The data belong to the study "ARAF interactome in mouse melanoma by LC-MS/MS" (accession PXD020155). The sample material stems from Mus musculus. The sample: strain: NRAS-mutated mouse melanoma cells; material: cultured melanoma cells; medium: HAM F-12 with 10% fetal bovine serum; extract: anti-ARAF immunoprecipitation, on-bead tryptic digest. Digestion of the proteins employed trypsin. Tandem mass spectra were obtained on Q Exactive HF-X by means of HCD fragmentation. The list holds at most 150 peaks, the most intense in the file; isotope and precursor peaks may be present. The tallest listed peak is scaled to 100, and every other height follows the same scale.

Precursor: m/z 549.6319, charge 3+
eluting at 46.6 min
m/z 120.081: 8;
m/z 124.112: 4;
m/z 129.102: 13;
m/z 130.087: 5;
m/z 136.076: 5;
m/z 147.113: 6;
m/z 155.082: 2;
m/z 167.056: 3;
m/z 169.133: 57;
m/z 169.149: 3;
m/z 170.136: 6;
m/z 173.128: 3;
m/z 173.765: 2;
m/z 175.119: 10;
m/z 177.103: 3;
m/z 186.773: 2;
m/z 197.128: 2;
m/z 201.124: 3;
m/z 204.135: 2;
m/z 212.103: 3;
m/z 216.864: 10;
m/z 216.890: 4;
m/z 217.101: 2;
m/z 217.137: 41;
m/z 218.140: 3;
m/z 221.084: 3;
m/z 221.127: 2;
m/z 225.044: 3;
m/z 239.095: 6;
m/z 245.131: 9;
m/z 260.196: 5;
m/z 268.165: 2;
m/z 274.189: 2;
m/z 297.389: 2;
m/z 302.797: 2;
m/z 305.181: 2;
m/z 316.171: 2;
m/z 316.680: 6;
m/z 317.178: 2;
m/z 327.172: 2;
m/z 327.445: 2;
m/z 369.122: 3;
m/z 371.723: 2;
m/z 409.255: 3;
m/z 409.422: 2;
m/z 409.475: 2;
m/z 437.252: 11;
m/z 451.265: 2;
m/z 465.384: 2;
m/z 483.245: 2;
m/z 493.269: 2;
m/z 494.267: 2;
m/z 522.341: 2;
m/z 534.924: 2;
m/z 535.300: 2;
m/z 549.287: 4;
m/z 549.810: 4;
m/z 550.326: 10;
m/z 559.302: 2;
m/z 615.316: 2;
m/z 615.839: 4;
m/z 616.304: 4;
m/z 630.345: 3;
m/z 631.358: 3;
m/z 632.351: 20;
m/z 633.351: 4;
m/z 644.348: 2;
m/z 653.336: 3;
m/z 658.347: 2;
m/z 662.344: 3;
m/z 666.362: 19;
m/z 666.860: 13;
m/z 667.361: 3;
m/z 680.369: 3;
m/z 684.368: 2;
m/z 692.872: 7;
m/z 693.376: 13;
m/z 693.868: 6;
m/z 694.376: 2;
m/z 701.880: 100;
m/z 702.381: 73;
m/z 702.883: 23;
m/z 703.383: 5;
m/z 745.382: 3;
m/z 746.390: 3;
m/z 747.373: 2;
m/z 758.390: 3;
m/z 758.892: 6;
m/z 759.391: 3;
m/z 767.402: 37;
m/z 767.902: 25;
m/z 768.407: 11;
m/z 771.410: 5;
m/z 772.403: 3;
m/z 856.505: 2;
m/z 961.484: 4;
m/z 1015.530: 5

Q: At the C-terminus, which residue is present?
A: Arginine, R.

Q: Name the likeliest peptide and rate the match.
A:
1. LMATLRNTNPNFVR [confident]

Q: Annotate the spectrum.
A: {"701.88": "y12²⁺", "702.38": "y12²⁺ isotope", "217.14": "a2", "767.40": "y13²⁺", "767.90": "y13²⁺ isotope", "702.88": "y12²⁺ 2nd isotope", "632.35": "y5", "666.36": "y11²⁺", "666.86": "y11²⁺ isotope", "693.38": "y12-NH3²⁺", "768.41": "y13²⁺ 2nd isotope", "175.12": "y1", "245.13": "b2", "120.08": "immonium F", "692.87": "y12-H2O²⁺", "316.68": "y5²⁺", "758.89": "y13-NH3²⁺", "1015.53": "b9", "703.38": "y12²⁺ 3rd isotope", "961.48": "y8", "615.84": "y10²⁺", "633.35": "y5 isotope", "667.36": "y11²⁺ 2nd isotope", "218.14": "a2 isotope", "212.10": "NP internal", "759.39": "y13-NH3²⁺ isotope", "758.39": "y13-H2O²⁺", "535.30": "y4", "316.17": "b3", "559.30": "y9²⁺", "274.19": "y2"}

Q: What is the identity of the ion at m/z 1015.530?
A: m/z 1015.530 represents b9, namely the first 9 residues (LMATLRNTN), charge 1+.

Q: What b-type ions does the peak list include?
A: b2, b3 and b9.